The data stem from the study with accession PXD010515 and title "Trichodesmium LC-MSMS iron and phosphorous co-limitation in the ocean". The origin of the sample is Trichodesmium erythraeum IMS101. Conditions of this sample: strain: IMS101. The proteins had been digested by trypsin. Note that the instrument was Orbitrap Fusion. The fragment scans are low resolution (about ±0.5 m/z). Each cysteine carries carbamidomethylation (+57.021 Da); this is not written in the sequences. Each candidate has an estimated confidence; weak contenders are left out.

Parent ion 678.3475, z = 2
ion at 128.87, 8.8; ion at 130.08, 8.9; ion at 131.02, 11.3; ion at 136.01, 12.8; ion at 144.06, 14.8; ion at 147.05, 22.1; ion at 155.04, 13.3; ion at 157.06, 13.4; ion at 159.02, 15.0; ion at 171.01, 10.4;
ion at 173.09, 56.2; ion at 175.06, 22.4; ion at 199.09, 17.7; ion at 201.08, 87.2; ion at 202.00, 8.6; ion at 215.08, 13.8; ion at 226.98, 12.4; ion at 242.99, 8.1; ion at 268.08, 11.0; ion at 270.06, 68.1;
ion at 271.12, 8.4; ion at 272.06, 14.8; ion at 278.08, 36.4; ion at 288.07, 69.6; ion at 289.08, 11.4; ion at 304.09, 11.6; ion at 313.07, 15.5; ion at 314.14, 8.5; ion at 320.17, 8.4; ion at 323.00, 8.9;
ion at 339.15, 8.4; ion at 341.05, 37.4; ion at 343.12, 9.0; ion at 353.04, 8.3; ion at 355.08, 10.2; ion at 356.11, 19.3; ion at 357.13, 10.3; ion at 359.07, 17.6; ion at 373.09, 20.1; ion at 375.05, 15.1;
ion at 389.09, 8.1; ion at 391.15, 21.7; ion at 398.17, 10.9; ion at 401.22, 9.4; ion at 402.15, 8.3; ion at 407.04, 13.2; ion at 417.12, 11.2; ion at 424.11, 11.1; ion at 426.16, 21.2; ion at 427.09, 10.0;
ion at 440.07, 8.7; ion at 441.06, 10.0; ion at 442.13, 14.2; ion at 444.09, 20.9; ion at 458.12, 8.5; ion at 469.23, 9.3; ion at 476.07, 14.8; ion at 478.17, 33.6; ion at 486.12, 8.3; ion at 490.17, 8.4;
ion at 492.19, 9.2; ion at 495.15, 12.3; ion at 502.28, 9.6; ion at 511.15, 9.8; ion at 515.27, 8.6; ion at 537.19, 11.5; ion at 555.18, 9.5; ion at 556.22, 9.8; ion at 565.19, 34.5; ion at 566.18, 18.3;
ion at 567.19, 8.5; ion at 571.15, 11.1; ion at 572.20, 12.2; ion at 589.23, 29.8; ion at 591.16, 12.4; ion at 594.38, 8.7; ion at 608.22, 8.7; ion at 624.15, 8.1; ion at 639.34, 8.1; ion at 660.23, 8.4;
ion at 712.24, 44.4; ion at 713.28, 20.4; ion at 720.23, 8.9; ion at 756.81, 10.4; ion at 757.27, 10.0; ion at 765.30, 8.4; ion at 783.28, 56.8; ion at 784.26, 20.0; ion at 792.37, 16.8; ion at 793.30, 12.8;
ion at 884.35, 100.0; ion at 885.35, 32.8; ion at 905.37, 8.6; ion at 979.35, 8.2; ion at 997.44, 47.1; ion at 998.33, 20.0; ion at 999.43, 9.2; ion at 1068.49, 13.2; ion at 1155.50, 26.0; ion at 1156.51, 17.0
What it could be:
* AESALTAFSSIMK (confidence 0.99)
PTMs: none
Calculated mass: 1354.6803 Da
Intensity explained: 51%
Bonds covered: 11 of 12
Order not shown by the fragments: A1-E2
Annotation: 884.35: y8; 201.08: b2; 288.07: b3; 270.06: b3-H2O; 783.28: y7; 173.09: a2; 997.44: y9; 712.24: y6; 341.05: b4-H2O; 278.08: y2; 565.19: y5; 478.17: y4; 885.35: y8 iso1; 1155.50: y11; 147.05: y1; 391.15: y3; 713.28: y6 iso1; 373.09: y3-H2O; 784.26: y7 iso1; 998.33: y9 iso1; 359.07: b4; 1156.51: y11 iso1; 1068.49: y10; 555.18: b6-H2O; 765.30: y7-H2O